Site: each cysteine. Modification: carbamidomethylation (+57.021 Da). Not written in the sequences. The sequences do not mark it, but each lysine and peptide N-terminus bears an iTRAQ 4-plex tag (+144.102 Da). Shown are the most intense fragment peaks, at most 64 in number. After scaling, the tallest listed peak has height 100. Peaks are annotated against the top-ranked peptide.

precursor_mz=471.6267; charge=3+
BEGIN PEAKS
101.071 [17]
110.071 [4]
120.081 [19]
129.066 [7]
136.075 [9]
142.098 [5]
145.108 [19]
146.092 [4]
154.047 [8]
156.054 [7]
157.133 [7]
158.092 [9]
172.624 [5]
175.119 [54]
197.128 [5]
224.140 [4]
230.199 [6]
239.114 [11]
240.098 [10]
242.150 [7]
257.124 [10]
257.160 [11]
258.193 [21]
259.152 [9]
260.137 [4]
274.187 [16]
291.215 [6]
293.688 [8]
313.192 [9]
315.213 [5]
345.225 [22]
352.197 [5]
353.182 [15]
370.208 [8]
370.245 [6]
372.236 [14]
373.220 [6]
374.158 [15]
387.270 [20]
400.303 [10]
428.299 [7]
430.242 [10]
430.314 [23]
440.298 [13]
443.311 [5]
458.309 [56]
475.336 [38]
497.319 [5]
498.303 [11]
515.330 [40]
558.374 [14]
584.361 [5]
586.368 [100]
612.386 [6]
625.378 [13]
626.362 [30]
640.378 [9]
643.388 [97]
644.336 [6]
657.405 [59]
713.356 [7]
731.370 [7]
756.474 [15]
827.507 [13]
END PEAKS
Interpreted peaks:
| m/z | ion |
|---|---|
| 175.119 | y1 +R |
| 274.187 | y2 +V |
| 387.270 | y3 +L |
| 515.330 | y4 +Q |
| 643.388 | y5 +Q |
| 756.474 | y6 +I |
| 827.507 | y7 +A |
| 258.193 | b1 +I |
| 345.225 | b2 +S |
| 458.309 | b3 +L |
| 586.368 | b4 +Q |
| 657.405 | b5 +A |
| 158.092 | y1-NH3 |
| 257.160 | y2-NH3 |
| 370.245 | y3-NH3 |
| 497.319 | y4-H2O |
| 498.303 | y4-NH3 |
| 626.362 | y5-NH3 |
| 440.298 | b3-H2O |
| 640.378 | b5-NH3 |
| 230.199 | a1 |
| 430.314 | a3 |
| 558.374 | a4 |
| 242.150 | int. LQ |
| 257.124 | int. QQ |
| 370.208 | int. IQQ |
| 101.071 | Q immonium |
| 145.108 | tag ion |
Putative IDs:
1) ISLQAIQQLVR: confident, 99%
Mods: only the fixed ones | Molecular formula: C60[13C]3H113N18[15N]O17 | Mass error: -3.5 ppm | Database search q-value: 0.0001 | Protein: Nuclear pore complex protein Nup155 (Nup155, Q99P88) | Measured neutral mass: 1411.858 Da

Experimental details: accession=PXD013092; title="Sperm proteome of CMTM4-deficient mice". Origin (species): Mus musculus. Sample conditions: material: sperm; itraq mix: Cmtm4 knockout and wild type. Peptides were generated by digestion with trypsin. Acquisition was done on Q Exactive.